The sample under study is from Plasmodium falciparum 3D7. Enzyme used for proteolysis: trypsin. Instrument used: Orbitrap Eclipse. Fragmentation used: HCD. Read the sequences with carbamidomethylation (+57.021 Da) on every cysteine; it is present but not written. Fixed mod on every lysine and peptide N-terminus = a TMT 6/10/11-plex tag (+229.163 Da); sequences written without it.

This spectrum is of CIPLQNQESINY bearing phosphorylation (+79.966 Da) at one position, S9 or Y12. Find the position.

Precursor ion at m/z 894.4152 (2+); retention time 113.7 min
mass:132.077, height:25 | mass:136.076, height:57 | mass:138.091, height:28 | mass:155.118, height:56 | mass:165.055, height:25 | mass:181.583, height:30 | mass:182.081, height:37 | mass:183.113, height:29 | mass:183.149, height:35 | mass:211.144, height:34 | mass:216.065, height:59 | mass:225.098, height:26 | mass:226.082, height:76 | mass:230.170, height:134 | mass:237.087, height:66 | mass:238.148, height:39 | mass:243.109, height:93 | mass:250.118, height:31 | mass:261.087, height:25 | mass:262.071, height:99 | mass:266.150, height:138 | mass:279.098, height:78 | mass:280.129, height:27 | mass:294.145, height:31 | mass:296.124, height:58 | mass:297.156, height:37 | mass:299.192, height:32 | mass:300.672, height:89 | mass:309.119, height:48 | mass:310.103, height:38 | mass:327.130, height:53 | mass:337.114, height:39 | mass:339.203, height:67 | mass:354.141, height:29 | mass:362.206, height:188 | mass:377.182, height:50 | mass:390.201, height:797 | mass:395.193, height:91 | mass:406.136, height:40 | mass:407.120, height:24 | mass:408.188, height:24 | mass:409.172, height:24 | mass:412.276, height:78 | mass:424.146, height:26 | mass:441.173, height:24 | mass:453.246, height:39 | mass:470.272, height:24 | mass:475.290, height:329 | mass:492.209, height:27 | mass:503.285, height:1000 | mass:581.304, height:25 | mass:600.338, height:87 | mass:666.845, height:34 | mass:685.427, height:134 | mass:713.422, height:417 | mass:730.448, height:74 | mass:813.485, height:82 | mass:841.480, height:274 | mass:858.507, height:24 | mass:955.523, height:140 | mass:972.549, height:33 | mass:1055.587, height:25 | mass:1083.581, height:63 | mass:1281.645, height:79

Evidence: y1 at 182.081 and y2 at 296.124. Fits S9. Does not fit Y12. S9 is the modified position, so the peptide reads CIPLQNQES[Phospho]INY.

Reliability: confident, 99%
Ions assigned:
136.076 → imm Y
182.081 → y1
183.149 → int(IP-CO)
211.144 → int(IP)
230.170 → cleaved tag
243.109 → int(QN)
279.098 → y2-NH3
296.124 → y2
339.203 → int(PLQ)
362.206 → a1
390.201 → b1
453.246 → int(PLQN)
475.290 → a2
503.285 → b2
581.304 → int(PLQNQ)
600.338 → b3
685.427 → a4
713.422 → b4
813.485 → a5
841.480 → b5
955.523 → b6
1055.587 → a7
1083.581 → b7
1281.645 → b9-H3PO4